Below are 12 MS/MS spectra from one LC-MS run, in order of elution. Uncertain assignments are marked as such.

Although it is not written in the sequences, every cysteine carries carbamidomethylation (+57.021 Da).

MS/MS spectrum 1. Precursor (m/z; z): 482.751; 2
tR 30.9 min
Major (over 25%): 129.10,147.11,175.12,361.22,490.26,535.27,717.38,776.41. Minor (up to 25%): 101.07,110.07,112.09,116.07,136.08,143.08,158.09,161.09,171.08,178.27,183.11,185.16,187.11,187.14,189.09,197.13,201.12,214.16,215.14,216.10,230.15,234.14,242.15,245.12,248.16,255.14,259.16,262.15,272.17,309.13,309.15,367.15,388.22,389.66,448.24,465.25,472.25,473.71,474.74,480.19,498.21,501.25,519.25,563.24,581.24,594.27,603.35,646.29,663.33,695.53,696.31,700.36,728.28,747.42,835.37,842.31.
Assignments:
y1 +K 147.11
y2 +S 234.14
y4 +DV 448.24
y5 +S 535.27
y6 +Q 663.33
y7 +L 776.41
b2 +ST 189.09
y1-H2O 129.10
y6-NH3 646.29
b2-H2O 171.08
a2 161.09
immonium Q 101.07
Peptide candidates:
1. STLQSDVSK - 95%
Molecular formula: C39H69N11O17
Calculated monoisotopic mass: 963.4873 Da
Protein match: Uncharacterized protein (g.23638, A0A1B6EKW5)
Observed mass: 963.487 Da

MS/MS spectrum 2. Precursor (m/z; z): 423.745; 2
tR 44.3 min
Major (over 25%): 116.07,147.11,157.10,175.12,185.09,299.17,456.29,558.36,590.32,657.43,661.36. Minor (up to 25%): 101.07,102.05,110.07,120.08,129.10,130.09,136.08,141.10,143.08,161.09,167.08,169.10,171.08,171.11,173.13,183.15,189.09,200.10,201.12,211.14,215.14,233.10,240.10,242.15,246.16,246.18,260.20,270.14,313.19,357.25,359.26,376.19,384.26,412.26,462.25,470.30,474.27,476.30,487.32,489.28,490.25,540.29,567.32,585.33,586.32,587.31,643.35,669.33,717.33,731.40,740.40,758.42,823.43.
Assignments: none made
Peptide candidates: unidentified
Observed mass: 845.475 Da

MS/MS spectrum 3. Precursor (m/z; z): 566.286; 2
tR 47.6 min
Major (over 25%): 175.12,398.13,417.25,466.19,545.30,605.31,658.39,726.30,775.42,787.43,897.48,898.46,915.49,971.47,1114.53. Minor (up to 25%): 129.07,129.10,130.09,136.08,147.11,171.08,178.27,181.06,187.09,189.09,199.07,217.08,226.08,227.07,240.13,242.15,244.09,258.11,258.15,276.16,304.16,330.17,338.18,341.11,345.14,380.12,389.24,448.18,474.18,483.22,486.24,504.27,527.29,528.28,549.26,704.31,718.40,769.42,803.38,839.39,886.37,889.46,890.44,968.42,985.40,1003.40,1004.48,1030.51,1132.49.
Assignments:
y1 +R 175.12
y3 +EI 417.25
y4 +Q 545.30
y7 +IEQ 915.49
b2 +ES 217.08
b3 +I 330.17
y4-H2O 527.29
y4-NH3 528.28
y7-H2O 897.48
y7-NH3 898.46
b2-H2O 199.07
a2 189.09
Peptide candidates:
1. ESIEQQEIR - 70%
2. none of these - 30%
Observed mass: 1130.557 Da

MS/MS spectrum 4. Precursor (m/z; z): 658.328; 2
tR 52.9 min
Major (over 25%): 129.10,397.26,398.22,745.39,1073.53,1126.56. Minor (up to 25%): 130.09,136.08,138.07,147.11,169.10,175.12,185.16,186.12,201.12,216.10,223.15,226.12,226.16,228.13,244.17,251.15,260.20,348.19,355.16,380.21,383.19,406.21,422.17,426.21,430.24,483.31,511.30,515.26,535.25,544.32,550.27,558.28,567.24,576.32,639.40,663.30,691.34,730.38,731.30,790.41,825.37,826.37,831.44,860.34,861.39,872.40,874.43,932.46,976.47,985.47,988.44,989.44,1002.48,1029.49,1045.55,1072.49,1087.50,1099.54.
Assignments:
y1 +K 147.11
y4 +SGG 348.19
y8 825.37
y9 +Y 988.44
y10 +V 1087.50
b2 +IN 228.13
y1-H2O 129.10
y1-NH3 130.09
y2-H2O 186.12
y10-H2O++ 535.25
immonium Y 136.08
Peptide candidates:
1. INVYYNEASGGK at M+1 - 35%
2. VLEHYDSLDPK - 20%
3. none of these - 45%
Another sequence also explains some of the peaks.
Observed mass: 1314.641 Da (M+1 peak)

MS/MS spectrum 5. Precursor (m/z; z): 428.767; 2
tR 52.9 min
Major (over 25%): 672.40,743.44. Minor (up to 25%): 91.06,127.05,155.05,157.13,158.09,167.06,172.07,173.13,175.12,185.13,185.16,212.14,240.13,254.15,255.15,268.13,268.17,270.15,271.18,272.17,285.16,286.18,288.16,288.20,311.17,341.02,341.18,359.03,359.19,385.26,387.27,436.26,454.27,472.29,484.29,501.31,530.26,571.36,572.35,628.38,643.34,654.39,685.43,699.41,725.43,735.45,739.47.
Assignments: none made
Peptide candidates: unidentified
Observed mass: 855.519 Da
Some peaks fit a peptide that may have been co-isolated: GNLANVIR, 2+, precursor 428.75. Ions: b2 172.07, y1 175.12, b3 285.16, y2 288.20, y3 387.27, y4 501.31, y5 572.35, y6 685.43

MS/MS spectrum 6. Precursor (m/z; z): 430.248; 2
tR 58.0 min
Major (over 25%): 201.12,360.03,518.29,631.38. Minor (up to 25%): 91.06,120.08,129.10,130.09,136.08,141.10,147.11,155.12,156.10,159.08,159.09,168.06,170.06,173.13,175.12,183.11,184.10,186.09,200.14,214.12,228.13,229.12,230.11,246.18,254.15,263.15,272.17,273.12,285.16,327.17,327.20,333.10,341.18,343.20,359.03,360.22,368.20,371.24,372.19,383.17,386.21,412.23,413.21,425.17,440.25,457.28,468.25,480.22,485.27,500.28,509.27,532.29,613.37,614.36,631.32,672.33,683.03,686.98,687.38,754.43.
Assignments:
y1 +K 147.11
y2 +V 246.18
y3 +N 360.22
y5 +SA 518.29
y6 +L 631.38
b2 +DL 229.12
y1-H2O 129.10
y1-NH3 130.09
y3-NH3 343.20
y5-H2O 500.28
y6-H2O 613.37
a2 201.12
internal SA 159.08
internal AN 186.09
internal NV 214.12
internal SAN 273.12
internal ANV 285.16
internal SANV 372.19
internal LSAN 386.21
Peptide candidates:
1. DLLSANVK - 85%
2. none of these - 15%
Molecular formula: C37H66N10O13
Calculated monoisotopic mass: 858.4811 Da
Protein match: Malate dehydrogenase (g.25385, A0A1B6GDQ8)
Observed mass: 858.481 Da

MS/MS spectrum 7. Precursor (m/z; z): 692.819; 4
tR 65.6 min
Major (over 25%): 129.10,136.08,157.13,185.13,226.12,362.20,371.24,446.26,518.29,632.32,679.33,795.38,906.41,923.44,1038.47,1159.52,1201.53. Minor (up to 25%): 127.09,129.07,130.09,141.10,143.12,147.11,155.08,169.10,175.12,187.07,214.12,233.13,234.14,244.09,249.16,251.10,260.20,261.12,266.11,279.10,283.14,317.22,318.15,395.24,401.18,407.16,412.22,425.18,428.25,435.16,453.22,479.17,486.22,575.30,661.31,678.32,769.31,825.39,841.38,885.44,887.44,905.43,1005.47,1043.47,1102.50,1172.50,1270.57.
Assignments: none made
Peptide candidates: unknown
Observed mass: 2767.247 Da
Some peaks fit a peptide that may have been co-isolated: ALYDQYGEEGLK, 2+, precursor 693.33. Ions: y1 147.11, b2 185.13, y2 260.20, y3 317.22, y4 446.26, y5 575.30, y6 632.32, y7 795.38, y9 1038.47

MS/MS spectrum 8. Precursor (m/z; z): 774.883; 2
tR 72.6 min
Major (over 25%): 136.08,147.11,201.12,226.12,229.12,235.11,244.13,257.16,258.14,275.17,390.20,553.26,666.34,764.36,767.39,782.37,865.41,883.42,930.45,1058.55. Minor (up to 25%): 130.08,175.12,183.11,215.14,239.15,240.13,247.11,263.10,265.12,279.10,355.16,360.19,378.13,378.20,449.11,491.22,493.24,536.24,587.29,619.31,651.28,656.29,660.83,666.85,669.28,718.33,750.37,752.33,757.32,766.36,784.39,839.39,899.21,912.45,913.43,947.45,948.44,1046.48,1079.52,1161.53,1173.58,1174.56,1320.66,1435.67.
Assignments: none made
Peptide candidates: no confident match
Observed mass: 1547.751 Da

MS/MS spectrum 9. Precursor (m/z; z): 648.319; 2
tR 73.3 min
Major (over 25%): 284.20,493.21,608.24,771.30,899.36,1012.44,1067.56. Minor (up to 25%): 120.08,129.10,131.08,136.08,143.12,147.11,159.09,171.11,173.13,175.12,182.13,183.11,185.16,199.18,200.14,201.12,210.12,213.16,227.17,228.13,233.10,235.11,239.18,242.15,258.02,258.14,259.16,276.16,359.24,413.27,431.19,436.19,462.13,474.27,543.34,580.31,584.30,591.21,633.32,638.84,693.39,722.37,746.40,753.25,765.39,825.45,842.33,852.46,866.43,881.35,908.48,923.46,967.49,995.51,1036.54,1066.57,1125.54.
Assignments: none made
Peptide candidates: unassigned
Observed mass: 1294.623 Da

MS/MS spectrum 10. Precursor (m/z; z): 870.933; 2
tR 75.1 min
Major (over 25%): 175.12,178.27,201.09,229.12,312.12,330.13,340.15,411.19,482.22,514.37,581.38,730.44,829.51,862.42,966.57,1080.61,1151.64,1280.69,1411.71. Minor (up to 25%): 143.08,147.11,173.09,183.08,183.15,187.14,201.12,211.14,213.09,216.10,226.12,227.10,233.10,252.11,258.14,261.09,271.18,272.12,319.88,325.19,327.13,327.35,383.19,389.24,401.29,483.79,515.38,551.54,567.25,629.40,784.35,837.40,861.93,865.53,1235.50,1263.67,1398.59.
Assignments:
y1 +R 175.12
y3 +II 401.29
y4 +L 514.37
y5 +D 629.40
y6 +T 730.44
y7 +V 829.51
y8 +H 966.57
y8++ 483.79
y9 +N 1080.61
y10 +A 1151.64
y11 +E 1280.69
b2 +EA 201.09
b3 +E 330.13
y2-NH3 271.18
y11-NH3 1263.67
b2-H2O 183.08
b3-H2O 312.12
a2 173.09
precursor-H2O++ 861.93
precursor-NH3++ 862.42
internal VT 201.12
internal DL 229.12
internal EM-CO 233.10
internal NH 252.11
internal EM 261.09
Peptide candidates:
1. EAEMEANHVTDLIIR - 99%
Molecular formula: C73H121N21O26S
Calculated monoisotopic mass: 1739.8512 Da
Protein match: Uncharacterized protein (g.22826, A0A1B6GFY3)
Observed mass: 1739.851 Da

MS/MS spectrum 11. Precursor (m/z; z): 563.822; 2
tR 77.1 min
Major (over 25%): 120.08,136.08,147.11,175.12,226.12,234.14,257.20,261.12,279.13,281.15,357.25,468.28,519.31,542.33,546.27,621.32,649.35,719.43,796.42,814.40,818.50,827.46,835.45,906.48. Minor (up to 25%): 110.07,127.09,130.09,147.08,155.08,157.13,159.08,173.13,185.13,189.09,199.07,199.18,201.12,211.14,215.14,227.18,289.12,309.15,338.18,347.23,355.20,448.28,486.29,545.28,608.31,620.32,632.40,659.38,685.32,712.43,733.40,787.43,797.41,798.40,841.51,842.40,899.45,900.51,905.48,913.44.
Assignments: none made
Peptide candidates: no reliable match
Observed mass: 1125.629 Da

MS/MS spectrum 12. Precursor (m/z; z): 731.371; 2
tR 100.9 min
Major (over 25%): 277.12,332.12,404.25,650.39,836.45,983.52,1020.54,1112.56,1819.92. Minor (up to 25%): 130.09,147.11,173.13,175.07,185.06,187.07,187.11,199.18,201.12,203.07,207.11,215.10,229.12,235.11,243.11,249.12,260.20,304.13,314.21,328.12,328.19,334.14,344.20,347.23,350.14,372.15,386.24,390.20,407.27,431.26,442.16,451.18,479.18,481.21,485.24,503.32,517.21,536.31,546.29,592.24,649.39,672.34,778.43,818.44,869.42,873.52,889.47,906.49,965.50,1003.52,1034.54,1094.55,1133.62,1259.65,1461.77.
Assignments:
y1 +K 147.11
y4 +LGN 431.26
y8 873.52
b3 +DPD 328.12
b4 +N 442.16
y1-NH3 130.09
Peptide candidates:
1. DPDNFPFVVLGNK - 60%
2. none of these - 40%
Observed mass: 1460.727 Da
Likely interfering peptide: DSFEFGEFVGSIK, 2+, precursor 731.35. Ions: b2 203.07, y2 260.20, y3 347.23, b3 350.14, y4 404.25, b4 479.18, y5 503.32, y6 650.39, y8 836.45, y9 983.52, y10 1112.56

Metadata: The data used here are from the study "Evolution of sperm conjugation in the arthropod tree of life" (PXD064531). Protease: trypsin. Spectra were acquired on Orbitrap Fusion Lumos.